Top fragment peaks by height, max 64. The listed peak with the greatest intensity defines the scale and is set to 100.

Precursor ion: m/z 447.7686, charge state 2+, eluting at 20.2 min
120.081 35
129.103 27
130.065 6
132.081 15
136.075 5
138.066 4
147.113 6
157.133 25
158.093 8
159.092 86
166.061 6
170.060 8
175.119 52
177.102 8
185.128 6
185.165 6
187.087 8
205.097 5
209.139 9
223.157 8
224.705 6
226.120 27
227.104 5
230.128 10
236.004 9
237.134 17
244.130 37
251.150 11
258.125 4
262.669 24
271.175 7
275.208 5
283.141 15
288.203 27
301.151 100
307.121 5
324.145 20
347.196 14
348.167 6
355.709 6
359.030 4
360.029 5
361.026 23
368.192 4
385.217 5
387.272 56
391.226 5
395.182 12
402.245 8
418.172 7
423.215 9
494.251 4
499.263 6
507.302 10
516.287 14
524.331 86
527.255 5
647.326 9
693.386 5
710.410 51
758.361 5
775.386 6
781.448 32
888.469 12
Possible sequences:
1. IAWHVIR, 99%
Modifications: none
Chemical formula: C43H67N13O8
Share of listed intensity explained: 55%
Backbone bonds with an ion: 6 of 6
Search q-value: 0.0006
Measured neutral mass: 893.523 Da
Order taken from the database: none
What each peak is:
- a2, 157.133
- y1-NH3, 158.093
- W immonium, 159.092
- y1, 175.119
- b2, 185.128
- int. HV-CO, 209.139
- int. AW-CO, 230.128
- int. HV, 237.134
- int. AW, 258.125
- y4 2+, 262.669
- y2-NH3, 271.175
- y2, 288.203
- int. WH, 324.145
- y5-NH3 2+, 347.196
- y5 2+, 355.709
- y3, 387.272
- y6 2+, 391.226
- int. AWH, 395.182
- int. WHV, 423.215
- int. AWHV, 494.251
- y4-NH3, 507.302
- y4, 524.331
- y5-NH3, 693.386
- y5, 710.410
- y6, 781.448

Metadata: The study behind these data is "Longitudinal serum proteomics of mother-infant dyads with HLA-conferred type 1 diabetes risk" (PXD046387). Material from Homo sapiens was analysed. Serum diluted in 8 M urea, reduced (DTT), alkylated (IAA), trypsin digested, SepPak desalted; 500 ng on EASY-nLC 1200 with 40 cm C18 column, Q Exactive HF, data-dependent top-15 HCD. Sample details: material: serum; clinical group: HLA-conferred type 1 diabetes risk; time: time of delivery. Protein cleavage by trypsin. Spectra from Q Exactive HF, fragmentation method HCD.